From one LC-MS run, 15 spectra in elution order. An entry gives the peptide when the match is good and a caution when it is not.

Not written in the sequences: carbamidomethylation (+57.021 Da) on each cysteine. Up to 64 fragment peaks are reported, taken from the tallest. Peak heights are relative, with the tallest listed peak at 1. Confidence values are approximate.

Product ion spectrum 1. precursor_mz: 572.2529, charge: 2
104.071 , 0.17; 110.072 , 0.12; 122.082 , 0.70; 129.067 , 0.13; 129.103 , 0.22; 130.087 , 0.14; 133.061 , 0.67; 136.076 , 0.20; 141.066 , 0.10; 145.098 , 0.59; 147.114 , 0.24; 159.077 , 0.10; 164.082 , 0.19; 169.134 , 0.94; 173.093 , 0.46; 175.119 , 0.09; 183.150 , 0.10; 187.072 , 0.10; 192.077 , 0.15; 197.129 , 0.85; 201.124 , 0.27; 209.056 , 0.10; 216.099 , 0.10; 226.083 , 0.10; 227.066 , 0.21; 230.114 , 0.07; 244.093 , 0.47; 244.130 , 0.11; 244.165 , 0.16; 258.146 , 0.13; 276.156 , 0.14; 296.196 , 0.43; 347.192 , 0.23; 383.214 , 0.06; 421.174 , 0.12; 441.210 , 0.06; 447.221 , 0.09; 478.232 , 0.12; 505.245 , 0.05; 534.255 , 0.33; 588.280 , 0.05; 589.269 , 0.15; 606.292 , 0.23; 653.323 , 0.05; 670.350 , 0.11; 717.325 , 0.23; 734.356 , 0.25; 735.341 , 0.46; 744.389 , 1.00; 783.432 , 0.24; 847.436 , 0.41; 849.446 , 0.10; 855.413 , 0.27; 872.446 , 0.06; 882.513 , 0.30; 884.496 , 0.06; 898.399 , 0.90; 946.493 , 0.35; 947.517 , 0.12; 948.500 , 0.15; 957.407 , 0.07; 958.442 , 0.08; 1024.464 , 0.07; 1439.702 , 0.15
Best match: ADDSAIYTCK (60%)
What each peak is: [(147.114, "y1 +K"), (187.072, "b2 +AD"), (129.103, "y1-H2O"), (130.087, "y1-NH3"), (159.077, "a2"), (136.076, "Y immonium")]
Further peaks fit a co-eluting peptide: DQYEQMAEK/2 at m/z 571.25, with b2 244.093, y2 276.156, y3 347.192, y4 478.232, y5 606.292, y7 898.399

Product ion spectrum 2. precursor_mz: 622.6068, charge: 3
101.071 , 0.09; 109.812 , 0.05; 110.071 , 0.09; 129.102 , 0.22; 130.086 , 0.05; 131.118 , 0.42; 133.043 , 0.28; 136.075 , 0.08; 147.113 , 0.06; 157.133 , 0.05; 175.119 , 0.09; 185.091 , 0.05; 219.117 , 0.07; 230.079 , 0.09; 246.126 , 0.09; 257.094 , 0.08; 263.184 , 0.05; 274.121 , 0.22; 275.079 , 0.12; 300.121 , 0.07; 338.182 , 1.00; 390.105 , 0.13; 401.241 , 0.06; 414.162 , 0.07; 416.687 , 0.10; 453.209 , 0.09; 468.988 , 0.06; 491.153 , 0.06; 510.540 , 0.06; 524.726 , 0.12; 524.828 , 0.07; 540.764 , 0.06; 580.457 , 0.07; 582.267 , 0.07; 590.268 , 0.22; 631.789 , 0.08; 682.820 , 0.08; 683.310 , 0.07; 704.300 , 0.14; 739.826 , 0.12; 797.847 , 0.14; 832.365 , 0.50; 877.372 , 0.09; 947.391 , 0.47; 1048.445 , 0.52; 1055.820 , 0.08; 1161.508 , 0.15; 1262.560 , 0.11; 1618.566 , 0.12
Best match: ICNDTTLTDGANHDYR (99%)
PTMs: only the fixed ones; Molecular formula: C75H116N24O30S; Precursor mass error: -1.3 ppm; Intensity explained: 67%; Taxon: Drosophila melanogaster
What each peak is: [(175.119, "y1 +R"), (338.182, "y2 +Y"), (453.209, "y3 +D"), (590.268, "y4 +H"), (704.300, "y5 +N"), (832.365, "y7 +GA"), (416.687, "y7++"), (947.391, "y8 +D"), (1048.445, "y9 +T"), (524.726, "y9++"), (1161.508, "y10 +L"), (1262.560, "y11 +T"), (631.789, "y11++"), (739.826, "y13++ +DT"), (274.121, "b2 +IC"), (246.126, "a2"), (230.079, "ND internal"), (275.079, "CN internal"), (390.105, "CND internal"), (491.153, "CNDT internal"), (110.071, "H immonium"), (133.043, "C(cam) immonium"), (136.075, "Y immonium")]

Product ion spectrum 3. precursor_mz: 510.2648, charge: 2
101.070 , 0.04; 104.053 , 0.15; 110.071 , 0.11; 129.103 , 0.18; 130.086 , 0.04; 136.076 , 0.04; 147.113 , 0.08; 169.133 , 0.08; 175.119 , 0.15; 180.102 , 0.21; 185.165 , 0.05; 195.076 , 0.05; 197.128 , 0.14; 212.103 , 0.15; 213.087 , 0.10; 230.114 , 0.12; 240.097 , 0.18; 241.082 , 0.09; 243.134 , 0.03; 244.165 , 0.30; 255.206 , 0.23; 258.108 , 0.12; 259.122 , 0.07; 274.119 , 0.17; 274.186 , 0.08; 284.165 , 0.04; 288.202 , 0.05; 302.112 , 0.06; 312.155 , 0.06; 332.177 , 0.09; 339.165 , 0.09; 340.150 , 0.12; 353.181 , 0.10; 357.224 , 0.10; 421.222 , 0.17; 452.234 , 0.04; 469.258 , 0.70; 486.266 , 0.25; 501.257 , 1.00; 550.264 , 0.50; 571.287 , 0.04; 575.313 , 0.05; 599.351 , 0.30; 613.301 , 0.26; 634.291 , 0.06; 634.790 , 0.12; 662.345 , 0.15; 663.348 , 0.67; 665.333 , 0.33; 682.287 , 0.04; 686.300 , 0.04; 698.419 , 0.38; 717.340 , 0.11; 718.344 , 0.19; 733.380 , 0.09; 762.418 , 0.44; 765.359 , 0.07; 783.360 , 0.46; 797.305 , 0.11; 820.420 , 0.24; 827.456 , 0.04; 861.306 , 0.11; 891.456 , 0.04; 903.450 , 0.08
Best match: QEVLEM[+15.9949]VR (99%)
PTMs: oxidation on M6; Molecular formula: C42H74N12O15S; Precursor mass error: +3.2 ppm; Intensity explained: 48%; Taxon: Drosophila melanogaster
What each peak is: [(175.119, "y1 +R"), (274.186, "y2 +V"), (421.222, "y3 +M[+15.9949]"), (550.264, "y4 +E"), (663.348, "y5 +L"), (332.177, "y5++"), (762.418, "y6 +V"), (891.456, "y7 +E"), (258.108, "b2 +QE"), (357.224, "y3-CH4SO"), (486.266, "y4-CH4SO"), (599.351, "y5-CH4SO"), (698.419, "y6-CH4SO"), (827.456, "y7-CH4SO"), (240.097, "b2-H2O"), (241.082, "b2-NH3"), (339.165, "b3-H2O"), (340.150, "b3-NH3"), (101.070, "a1"), (230.114, "a2"), (501.257, "prec-H2O++"), (104.053, "M immonium")]

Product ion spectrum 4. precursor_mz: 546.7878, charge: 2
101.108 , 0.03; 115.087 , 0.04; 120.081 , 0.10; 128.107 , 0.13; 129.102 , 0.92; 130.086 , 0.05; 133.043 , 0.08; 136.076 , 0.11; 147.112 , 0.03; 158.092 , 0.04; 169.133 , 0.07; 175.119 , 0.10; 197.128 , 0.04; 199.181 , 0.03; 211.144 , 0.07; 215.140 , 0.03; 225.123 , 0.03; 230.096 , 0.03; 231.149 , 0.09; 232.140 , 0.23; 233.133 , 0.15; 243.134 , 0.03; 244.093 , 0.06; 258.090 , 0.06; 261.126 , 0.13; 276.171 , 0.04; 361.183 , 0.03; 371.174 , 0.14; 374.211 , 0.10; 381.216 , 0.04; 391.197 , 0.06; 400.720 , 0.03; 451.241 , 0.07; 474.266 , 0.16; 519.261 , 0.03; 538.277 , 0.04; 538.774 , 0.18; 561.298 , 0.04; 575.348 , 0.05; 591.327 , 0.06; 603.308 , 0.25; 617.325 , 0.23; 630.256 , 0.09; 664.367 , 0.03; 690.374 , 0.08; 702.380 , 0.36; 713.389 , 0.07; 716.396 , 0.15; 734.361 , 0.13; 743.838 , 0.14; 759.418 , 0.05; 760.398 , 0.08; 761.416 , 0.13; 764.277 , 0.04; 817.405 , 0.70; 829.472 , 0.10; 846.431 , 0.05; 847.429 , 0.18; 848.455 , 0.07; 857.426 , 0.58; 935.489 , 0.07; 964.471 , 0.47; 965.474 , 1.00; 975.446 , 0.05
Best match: KFDVEIEGR (99%)
PTMs: none; Molecular formula: C48H77N13O16; Precursor mass error: -0.1 ppm; Intensity explained: 30%; Taxon: Drosophila melanogaster
What each peak is: [(175.119, "y1 +R"), (232.140, "y2 +G"), (361.183, "y3 +E"), (474.266, "y4 +I"), (603.308, "y5 +E"), (702.380, "y6 +V"), (817.405, "y7 +D"), (964.471, "y8 +F"), (276.171, "b2 +KF"), (391.197, "b3 +D"), (158.092, "y1-NH3"), (101.108, "a1"), (538.277, "prec-NH3++"), (120.081, "F immonium")]

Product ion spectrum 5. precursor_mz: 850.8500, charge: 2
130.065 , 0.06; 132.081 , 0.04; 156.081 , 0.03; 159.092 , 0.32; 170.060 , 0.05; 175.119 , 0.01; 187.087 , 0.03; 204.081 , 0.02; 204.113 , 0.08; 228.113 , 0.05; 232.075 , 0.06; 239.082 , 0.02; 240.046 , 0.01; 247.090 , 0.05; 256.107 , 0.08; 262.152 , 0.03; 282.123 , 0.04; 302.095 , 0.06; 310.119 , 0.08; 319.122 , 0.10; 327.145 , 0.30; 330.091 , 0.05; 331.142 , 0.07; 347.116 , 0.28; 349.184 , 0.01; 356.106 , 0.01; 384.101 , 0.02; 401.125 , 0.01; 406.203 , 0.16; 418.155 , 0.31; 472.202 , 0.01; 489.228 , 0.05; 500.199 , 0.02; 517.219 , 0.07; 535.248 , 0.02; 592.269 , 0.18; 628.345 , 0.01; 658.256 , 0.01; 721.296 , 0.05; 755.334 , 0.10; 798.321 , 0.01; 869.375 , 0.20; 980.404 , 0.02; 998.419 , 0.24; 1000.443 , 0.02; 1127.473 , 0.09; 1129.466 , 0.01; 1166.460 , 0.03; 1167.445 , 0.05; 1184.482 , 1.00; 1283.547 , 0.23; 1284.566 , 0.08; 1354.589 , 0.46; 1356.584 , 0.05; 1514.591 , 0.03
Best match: WCAVGEENYGEGSSR (99%)
PTMs: only the fixed ones; Molecular formula: C70H101N21O27S; Precursor mass error: -2.5 ppm; Intensity explained: 75%; Taxon: Drosophila melanogaster
What each peak is: [(175.119, "y1 +R"), (262.152, "y2 +S"), (349.184, "y3 +S"), (406.203, "y4 +G"), (535.248, "y5 +E"), (592.269, "y6 +G"), (755.334, "y7 +Y"), (869.375, "y8 +N"), (998.419, "y9 +E"), (1127.473, "y10 +E"), (1184.482, "y11 +G"), (1283.547, "y12 +V"), (1354.589, "y13 +A"), (347.116, "b2 +WC"), (418.155, "b3 +A"), (517.219, "b4 +V"), (1166.460, "b10"), (980.404, "y9-H2O"), (1167.445, "y11-NH3"), (319.122, "a2"), (489.228, "a4"), (204.081, "CA-CO internal"), (232.075, "CA internal"), (331.142, "CAV internal"), (159.092, "W immonium")]

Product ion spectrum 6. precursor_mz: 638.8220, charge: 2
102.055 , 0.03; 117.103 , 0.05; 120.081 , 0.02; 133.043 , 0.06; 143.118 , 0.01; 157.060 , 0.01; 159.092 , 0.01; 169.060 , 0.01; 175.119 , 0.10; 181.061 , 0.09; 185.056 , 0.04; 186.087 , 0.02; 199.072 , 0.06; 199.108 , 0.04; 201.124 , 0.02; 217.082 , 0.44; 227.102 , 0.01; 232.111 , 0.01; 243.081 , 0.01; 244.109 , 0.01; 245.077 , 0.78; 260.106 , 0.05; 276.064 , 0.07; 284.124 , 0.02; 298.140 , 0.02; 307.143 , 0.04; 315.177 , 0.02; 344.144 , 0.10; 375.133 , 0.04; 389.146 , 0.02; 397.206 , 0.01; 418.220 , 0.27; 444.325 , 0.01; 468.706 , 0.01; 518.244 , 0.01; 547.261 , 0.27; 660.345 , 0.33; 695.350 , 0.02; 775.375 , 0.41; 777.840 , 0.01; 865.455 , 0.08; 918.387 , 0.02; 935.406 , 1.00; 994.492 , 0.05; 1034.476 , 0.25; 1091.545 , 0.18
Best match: ANPEGLFQICK (90%)
PTMs: only the fixed ones; Molecular formula: C56H89N15O17S; Precursor mass error: +1.0 ppm; Intensity explained: 10%; Taxon: Drosophila melanogaster
What each peak is: [(307.143, "y2 +CK"), (695.350, "y5 +FQI"), (865.455, "y7 +GL"), (994.492, "y8 +E"), (1091.545, "y9 +P"), (186.087, "b2 +AN"), (169.060, "b2-NH3"), (102.055, "E immonium"), (120.081, "F immonium"), (133.043, "C(cam) immonium")]
Further peaks fit a co-eluting peptide: DEVCDIEGWR/2 at m/z 639.77, with y1 175.119, b2 245.077, b3 344.144, y3 418.220, y4 547.261, y5 660.345

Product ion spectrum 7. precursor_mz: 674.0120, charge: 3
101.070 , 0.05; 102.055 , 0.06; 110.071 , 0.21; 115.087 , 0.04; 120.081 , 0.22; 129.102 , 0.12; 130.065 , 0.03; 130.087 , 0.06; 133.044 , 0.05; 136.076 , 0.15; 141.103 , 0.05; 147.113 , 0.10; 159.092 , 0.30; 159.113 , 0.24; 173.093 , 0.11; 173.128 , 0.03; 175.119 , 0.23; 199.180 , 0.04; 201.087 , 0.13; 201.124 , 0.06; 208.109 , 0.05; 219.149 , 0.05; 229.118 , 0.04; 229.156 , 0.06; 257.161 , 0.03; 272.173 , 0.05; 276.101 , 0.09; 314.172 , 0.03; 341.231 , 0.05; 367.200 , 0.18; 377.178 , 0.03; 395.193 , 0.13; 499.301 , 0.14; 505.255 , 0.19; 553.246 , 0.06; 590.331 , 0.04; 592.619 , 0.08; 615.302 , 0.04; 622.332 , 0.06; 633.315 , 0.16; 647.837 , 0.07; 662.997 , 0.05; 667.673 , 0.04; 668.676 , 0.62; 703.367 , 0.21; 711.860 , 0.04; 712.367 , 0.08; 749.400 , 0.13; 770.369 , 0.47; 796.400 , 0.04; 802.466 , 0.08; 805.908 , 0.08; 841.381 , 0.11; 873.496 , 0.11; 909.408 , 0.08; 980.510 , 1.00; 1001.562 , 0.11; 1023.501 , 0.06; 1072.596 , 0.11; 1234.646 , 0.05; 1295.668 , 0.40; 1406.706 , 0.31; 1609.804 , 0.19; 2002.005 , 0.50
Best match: QPSVWQGGSLPLHQGLCR (90%)
PTMs: only the fixed ones; Molecular formula: C88H138N28O25S; Precursor mass error: +1.6 ppm; Intensity explained: 34%; Taxon: Drosophila melanogaster
What each peak is: [(175.119, "y1 +R"), (505.255, "y4 +GLC"), (633.315, "y5 +Q"), (770.369, "y6 +H"), (980.510, "y8 +PL"), (647.837, "y12++"), (711.860, "y13++ +Q"), (377.178, "y6-NH3++"), (796.400, "y14-NH3++"), (208.109, "b2-H2O"), (395.193, "b4-NH3"), (101.070, "a1"), (110.071, "H immonium"), (133.044, "C(cam) immonium"), (159.092, "W immonium")]

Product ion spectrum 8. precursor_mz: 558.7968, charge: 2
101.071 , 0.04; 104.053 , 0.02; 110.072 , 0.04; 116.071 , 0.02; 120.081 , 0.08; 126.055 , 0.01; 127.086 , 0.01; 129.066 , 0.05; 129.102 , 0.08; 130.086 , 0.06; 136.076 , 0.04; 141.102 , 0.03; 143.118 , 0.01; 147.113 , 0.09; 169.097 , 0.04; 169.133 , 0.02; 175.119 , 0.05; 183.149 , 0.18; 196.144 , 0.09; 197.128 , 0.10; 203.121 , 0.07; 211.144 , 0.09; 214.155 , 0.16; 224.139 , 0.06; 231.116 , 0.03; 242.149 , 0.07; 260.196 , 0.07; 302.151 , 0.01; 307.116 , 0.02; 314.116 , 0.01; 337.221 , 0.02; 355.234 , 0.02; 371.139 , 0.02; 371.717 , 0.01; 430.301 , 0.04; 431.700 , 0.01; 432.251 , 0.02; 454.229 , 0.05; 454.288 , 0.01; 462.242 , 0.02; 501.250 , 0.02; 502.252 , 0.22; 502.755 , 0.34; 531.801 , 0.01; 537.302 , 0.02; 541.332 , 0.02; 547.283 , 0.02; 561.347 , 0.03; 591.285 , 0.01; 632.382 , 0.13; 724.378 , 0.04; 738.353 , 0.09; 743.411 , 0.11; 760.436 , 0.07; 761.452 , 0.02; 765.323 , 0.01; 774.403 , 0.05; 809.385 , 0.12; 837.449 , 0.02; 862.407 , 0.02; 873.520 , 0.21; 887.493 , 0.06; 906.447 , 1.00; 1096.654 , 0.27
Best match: LPPAFETWR (99%)
PTMs: none; Molecular formula: C54H77N13O13; Precursor mass error: +2.4 ppm; Intensity explained: 39%
What each peak is: [(175.119, "y1 +R"), (462.242, "y3 +TW"), (591.285, "y4 +E"), (738.353, "y5 +F"), (809.385, "y6 +A"), (906.447, "y7 +P"), (502.252, "y8++ +P"), (211.144, "b2 +LP"), (183.149, "a2"), (120.081, "F immonium")]
Further peaks fit a co-eluting peptide: QIIQAMGILK/2 at m/z 557.84, with y1 147.113, b2 242.149, y2 260.196, b3 355.234, y4 430.301, y6 632.382, y7 760.436, y8 873.520

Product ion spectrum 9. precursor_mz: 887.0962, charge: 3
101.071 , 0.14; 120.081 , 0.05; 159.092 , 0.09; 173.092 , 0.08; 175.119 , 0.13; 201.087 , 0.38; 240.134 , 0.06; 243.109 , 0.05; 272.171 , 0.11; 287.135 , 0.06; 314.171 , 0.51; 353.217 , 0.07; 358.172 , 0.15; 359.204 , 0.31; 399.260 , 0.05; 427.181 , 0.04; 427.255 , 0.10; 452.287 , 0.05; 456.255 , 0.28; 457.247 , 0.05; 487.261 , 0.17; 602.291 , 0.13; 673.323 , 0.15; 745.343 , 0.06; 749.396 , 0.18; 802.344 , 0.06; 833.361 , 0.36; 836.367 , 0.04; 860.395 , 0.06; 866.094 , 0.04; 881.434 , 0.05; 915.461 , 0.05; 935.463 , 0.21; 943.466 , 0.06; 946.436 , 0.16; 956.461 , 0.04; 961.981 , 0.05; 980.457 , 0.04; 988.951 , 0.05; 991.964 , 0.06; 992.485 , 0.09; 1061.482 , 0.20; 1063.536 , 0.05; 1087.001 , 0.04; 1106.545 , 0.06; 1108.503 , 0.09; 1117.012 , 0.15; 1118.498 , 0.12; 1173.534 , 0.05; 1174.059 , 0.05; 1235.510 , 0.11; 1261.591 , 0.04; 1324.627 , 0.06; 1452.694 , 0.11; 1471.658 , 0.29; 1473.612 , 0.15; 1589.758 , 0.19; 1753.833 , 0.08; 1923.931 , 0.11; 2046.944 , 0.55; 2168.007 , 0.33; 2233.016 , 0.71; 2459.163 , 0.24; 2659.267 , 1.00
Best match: AELLWAQEEHKNM[+15.9949]GAWSYVQPR (99%)
PTMs: oxidation on M13; Molecular formula: C119H175N33O35S; Precursor mass error: +0.7 ppm; Intensity explained: 53%
What each peak is: [(175.119, "y1 +R"), (272.171, "y2 +P"), (749.396, "y6"), (935.463, "y7 +W"), (1063.536, "y9 +GA"), (1452.694, "y12 +KNM[+15.9949]"), (1589.758, "y13 +H"), (2046.944, "y17"), (2233.016, "y18 +W"), (1117.012, "y18++"), (2459.163, "y20 +LL"), (201.087, "b2 +AE"), (314.171, "b3 +L"), (427.255, "b4 +L"), (1108.503, "y18-NH3++"), (173.092, "a2"), (399.260, "a4"), (2659.267, "prec"), (101.071, "Q immonium"), (159.092, "W immonium")]

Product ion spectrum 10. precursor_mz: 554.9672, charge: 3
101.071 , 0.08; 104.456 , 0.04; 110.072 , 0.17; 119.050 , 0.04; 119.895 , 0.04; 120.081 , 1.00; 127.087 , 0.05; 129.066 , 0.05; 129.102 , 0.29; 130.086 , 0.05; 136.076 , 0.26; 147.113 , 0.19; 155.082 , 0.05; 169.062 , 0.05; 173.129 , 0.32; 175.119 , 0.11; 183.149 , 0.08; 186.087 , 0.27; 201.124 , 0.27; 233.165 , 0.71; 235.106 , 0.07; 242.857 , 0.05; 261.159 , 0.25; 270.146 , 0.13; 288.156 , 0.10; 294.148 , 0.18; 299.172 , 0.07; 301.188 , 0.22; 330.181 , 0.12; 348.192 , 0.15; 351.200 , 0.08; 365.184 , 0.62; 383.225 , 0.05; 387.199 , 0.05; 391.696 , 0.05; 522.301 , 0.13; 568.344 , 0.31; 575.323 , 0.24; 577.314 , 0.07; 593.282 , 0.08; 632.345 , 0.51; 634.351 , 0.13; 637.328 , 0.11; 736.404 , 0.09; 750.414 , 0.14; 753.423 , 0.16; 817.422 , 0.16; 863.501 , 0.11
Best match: LFSLSLGQGQGPIAM[+15.9949]K (99%)
PTMs: oxidation on M15; Molecular formula: C74H123N19O22S; Precursor mass error: -0.8 ppm; Intensity explained: 77%; Taxon: Drosophila melanogaster
What each peak is: [(147.113, "y1 +K"), (294.148, "y2 +M[+15.9949]"), (365.184, "y3 +A"), (575.323, "y5 +PI"), (632.345, "y6 +G"), (817.422, "y8 +GQ"), (261.159, "b2 +LF"), (348.192, "b3 +S"), (129.102, "y1-H2O"), (130.086, "y1-NH3"), (301.188, "y3-CH4SO"), (568.344, "y6-CH4SO"), (753.423, "y8-CH4SO"), (330.181, "b3-H2O"), (233.165, "a2"), (127.087, "GP-CO internal"), (155.082, "GP internal"), (173.129, "SL-CO internal"), (186.087, "GQ internal"), (201.124, "SL internal"), (235.106, "FS internal"), (270.146, "SLS-H2O internal"), (288.156, "SLS internal"), (299.172, "LGQ internal"), (101.071, "Q immonium"), (120.081, "F immonium")]

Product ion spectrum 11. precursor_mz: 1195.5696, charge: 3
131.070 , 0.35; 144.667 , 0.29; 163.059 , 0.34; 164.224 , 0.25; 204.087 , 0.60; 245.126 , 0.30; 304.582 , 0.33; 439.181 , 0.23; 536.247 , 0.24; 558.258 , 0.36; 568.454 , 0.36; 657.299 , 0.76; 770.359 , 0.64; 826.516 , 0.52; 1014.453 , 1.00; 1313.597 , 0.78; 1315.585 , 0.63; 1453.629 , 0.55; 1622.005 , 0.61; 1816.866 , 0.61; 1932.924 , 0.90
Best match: INLKPFISVCEQQEPDPEFPTTPM[+15.9949]PNPEEGK (60%)
What each peak is: [(770.359, "y7"), (1014.453, "y9 +PM[+15.9949]"), (558.258, "y10++ +T"), (1313.597, "y12 +PT"), (657.299, "y12++"), (826.516, "b7"), (439.181, "EPDP internal")]

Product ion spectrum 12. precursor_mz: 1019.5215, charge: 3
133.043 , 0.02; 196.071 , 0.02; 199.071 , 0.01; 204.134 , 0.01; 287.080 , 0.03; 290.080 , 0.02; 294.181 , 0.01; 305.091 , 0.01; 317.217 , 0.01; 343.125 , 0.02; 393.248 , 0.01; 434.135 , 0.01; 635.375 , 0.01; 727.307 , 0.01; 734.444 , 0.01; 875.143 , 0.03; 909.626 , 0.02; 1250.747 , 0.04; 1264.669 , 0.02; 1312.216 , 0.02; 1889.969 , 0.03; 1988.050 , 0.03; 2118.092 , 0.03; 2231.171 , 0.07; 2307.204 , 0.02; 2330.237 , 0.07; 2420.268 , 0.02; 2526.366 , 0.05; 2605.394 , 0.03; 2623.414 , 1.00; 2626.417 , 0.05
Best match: GSCEPPVVLEVSYCGTAPEDRPILLLGK (90%)
PTMs: only the fixed ones; Molecular formula: C134H218N34O43S2; Precursor mass error: +2.2 ppm; Intensity explained: 87%; Taxon: Drosophila melanogaster
What each peak is: [(204.134, "y2 +GK"), (317.217, "y3 +L"), (909.626, "y8"), (1250.747, "y11 +PED"), (1889.969, "y17"), (2118.092, "y19 +EV"), (2231.171, "y20 +L"), (2330.237, "y21 +V"), (2526.366, "y23 +PV"), (2623.414, "y24 +P"), (1312.216, "y24++"), (305.091, "b3 +GSC"), (434.135, "b4 +E"), (727.307, "b7 +PPV"), (2605.394, "y24-H2O"), (287.080, "b3-H2O"), (290.080, "CE internal"), (294.181, "PPV internal"), (393.248, "PPVV internal"), (635.375, "PPVVLE internal"), (133.043, "C(cam) immonium")]

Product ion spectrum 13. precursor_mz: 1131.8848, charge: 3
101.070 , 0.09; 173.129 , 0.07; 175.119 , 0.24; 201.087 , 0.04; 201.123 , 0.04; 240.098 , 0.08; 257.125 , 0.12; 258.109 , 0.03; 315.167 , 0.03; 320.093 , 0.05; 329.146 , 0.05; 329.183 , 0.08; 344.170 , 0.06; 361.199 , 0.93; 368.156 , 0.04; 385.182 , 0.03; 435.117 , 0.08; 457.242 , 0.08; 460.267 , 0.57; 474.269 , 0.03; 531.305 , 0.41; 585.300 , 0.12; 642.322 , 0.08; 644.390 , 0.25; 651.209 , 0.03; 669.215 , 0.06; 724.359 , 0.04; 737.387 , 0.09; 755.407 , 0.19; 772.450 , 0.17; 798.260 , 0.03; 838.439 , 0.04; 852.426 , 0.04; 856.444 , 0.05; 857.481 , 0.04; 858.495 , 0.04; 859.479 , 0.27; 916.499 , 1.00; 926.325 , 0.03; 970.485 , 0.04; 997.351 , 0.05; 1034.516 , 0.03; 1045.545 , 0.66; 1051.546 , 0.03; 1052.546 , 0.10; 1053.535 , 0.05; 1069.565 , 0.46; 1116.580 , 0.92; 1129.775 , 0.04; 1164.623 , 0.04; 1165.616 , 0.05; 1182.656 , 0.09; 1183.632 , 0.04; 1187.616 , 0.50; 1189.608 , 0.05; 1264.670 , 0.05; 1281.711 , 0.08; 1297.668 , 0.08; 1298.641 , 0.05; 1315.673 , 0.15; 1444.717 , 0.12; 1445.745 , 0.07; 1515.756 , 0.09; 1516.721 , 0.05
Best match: SLQQQGITNVLVDGM[+15.9949]DYAEQAAEGSQLAVWR (99%)
PTMs: oxidation on M15; Molecular formula: C145H229N41O51S; Precursor mass error: +0.6 ppm; Intensity explained: 91%; Taxon: Drosophila melanogaster
What each peak is: [(175.119, "y1 +R"), (361.199, "y2 +W"), (460.267, "y3 +V"), (531.305, "y4 +A"), (644.390, "y5 +L"), (772.450, "y6 +Q"), (859.479, "y7 +S"), (916.499, "y8 +G"), (1045.545, "y9 +E"), (1116.580, "y10 +A"), (1187.616, "y11 +A"), (1315.673, "y12 +Q"), (1444.717, "y13 +E"), (1515.756, "y14 +A"), (201.123, "b2 +SL"), (329.183, "b3 +Q"), (457.242, "b4 +Q"), (585.300, "b5 +Q"), (642.322, "b6 +G"), (755.407, "b7 +I"), (856.444, "b8 +T"), (970.485, "b9 +N"), (1069.565, "b10 +V"), (1182.656, "b11 +L"), (1281.711, "b12 +V"), (344.170, "y2-NH3"), (1297.668, "y12-H2O"), (1298.641, "y12-NH3"), (737.387, "b7-H2O"), (838.439, "b8-H2O"), (1051.546, "b10-H2O"), (1052.546, "b10-NH3"), (1165.616, "b11-NH3"), (173.129, "a2"), (201.087, "AE internal"), (240.098, "EQ-H2O internal"), (257.125, "QQ internal"), (258.109, "EQ internal"), (315.167, "TNV internal"), (320.093, "DGM[+15.9949] internal"), (329.146, "AEQ internal"), (385.182, "QQQ internal"), (435.117, "DGM[+15.9949]D internal"), (101.070, "Q immonium")]

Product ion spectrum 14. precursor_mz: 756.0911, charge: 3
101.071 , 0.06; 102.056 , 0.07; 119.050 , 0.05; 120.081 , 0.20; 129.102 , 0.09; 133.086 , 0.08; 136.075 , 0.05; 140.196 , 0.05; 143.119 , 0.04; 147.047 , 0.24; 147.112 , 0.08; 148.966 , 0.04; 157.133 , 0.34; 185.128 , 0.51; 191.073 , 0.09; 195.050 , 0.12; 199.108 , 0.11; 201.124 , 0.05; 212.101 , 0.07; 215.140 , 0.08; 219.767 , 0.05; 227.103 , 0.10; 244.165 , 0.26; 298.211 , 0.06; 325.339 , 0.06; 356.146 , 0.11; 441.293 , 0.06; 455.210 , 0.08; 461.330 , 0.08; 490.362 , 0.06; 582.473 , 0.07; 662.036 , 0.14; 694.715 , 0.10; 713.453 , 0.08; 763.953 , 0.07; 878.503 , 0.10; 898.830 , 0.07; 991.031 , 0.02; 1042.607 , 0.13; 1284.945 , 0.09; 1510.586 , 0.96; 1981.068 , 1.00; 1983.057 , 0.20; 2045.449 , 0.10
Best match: ALTPEEVVTNVATDILDKLPK (90%)
PTMs: none; Molecular formula: C101H172N24O34; Precursor mass error: +2.1 ppm; Intensity explained: 46%; Taxon: Drosophila melanogaster
What each peak is: [(147.112, "y1 +K"), (244.165, "y2 +P"), (713.453, "y6"), (1042.607, "y9 +TDI"), (763.953, "y14++"), (1981.068, "y18"), (991.031, "y18++"), (694.715, "y19+++ +T"), (185.128, "b2 +AL"), (129.102, "y1-H2O"), (157.133, "a2"), (356.146, "PEE internal"), (455.210, "PEEV internal"), (102.056, "E immonium")]

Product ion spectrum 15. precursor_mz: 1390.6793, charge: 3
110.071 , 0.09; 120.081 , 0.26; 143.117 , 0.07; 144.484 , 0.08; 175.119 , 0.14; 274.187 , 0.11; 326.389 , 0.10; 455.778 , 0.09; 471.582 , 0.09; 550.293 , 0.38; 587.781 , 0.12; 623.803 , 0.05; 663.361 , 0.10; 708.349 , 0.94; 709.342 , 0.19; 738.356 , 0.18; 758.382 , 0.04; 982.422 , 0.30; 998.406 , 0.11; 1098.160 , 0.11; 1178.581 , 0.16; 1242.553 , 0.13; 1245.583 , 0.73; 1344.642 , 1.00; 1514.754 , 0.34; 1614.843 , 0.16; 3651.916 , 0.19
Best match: VFHNIDTEFAAVAVVGVGLEGIGFNELEM[+15.9949]LDEGMEFVR (90%)
PTMs: oxidation on M29; Molecular formula: C187H285N45O59S2; Precursor mass error: +0.8 ppm; Intensity explained: 78%; Taxon: Drosophila melanogaster
What each peak is: [(175.119, "y1 +R"), (274.187, "y2 +V"), (550.293, "y4 +EF"), (738.356, "y6 +GM"), (982.422, "y8 +DE"), (1242.553, "y10 +M[+15.9949]L"), (587.781, "b10++"), (1245.583, "b11 +A"), (1344.642, "b12 +V"), (708.349, "b13++ +A"), (1514.754, "b14 +V"), (709.342, "b6-NH3"), (110.071, "H immonium"), (120.081, "F immonium")]

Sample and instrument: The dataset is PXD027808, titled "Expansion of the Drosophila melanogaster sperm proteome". Organism: Drosophila melanogaster. Proteomic analysis of sperm isolated from seminal vesicles of Drosophila melanogaster males to expand the sperm proteome. Sperm came from 7-day-old virgin and mated males, about 300 males pooled per replicate, with two biological replicates per condition planned. Conditions of this sample: strain: w1118; material: sperm from seminal vesicles; time: 7 days old; medium: cornmeal medium. The protease used was trypsin. Source instrument: Q Exactive.